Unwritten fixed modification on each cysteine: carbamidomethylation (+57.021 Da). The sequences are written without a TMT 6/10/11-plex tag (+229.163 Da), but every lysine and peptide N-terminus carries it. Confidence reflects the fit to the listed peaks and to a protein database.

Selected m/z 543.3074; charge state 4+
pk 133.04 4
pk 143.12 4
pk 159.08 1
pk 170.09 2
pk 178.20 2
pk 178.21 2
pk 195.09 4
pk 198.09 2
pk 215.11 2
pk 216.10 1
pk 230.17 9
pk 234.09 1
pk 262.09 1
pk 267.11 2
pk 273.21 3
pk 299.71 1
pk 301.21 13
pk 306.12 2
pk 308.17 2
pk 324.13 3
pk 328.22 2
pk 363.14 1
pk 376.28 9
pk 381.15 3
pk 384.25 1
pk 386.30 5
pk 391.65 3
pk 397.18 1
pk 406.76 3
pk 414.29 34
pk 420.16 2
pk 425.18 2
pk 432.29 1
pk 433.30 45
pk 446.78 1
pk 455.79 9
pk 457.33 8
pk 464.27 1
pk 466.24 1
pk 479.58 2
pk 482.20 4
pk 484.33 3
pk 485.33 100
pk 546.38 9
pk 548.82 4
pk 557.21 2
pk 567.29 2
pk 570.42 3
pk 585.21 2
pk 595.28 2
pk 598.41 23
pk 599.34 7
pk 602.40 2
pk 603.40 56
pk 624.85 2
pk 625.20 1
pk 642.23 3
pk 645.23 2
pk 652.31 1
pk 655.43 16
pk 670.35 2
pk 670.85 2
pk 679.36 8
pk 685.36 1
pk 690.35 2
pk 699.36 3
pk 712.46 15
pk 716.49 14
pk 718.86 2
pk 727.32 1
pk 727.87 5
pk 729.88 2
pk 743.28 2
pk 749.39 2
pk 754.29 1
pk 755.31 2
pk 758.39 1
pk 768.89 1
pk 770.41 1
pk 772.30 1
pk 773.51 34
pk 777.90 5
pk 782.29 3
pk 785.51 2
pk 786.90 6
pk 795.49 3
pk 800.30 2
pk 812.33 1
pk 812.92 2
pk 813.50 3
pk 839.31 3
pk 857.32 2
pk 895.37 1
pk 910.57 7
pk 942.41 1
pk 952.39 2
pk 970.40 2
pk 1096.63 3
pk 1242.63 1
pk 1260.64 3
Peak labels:
133.04 immonium C(cam)
159.08 int(GT)
195.09 int(HG)
198.09 int(GGT-H2O)
216.10 int(GGT)
230.17 tag ion
234.09 int(TC-CO)
262.09 int(TC)
267.11 int(EH)
273.21 a1
301.21 b1
306.12 int(GEH-H2O)
308.17 int(HGI)
324.13 int(GEH)
376.28 y1
381.15 int(GEHG)
386.30 a2
414.29 b2
420.16 int(GTCT)
425.18 int(TGEH)
433.30 y2
455.79 y7 2+
457.33 a3
485.33 b3
546.38 y3
548.82 y9 2+
570.42 a4
598.41 b4
599.34 y10 2+
603.40 y4
655.43 b5
670.35 y11-H2O 2+
670.85 y11-NH3 2+
679.36 y11 2+
690.35 b12-H2O 2+
699.36 b12 2+
712.46 b6
716.49 y5
718.86 b13-H2O 2+
727.87 b13 2+
729.88 y12 2+
749.39 y13-H2O 2+
758.39 y13 2+
773.51 y6
777.90 y14-H2O 2+
785.51 a7
786.90 y14 2+
795.49 b7-H2O
812.92 b15 2+
813.50 b7
910.57 y7
1096.63 y9
1242.63 b11-H2O
1260.64 b11
Interpretation: ALALGGTCTGEHGIGLGK, 99%
Modified residues: only the fixed ones
Monoisotopic mass: 2169.1982 Da
Precursor mass error: +1.1 ppm
Bonds covered: 16 of 17
From protein: Probable D-lactate dehydrogenase, mitochondrial (Ldhd, Q7TNG8)
Taxon: Mus musculus
Observed mass: 2169.200 Da
Order taken from the database: G10-E11

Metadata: Organism of origin: Mus musculus. Recorded for this sample: run type: fraction series; material: liver; genotype: Hlcs floxed; time: 24 h fasted; tmt mix: eGFP-injected control and iCre-injected Hlcs liver knockout; fraction: 11. For digestion, trypsin was used. Measured on Orbitrap Fusion Lumos (HCD).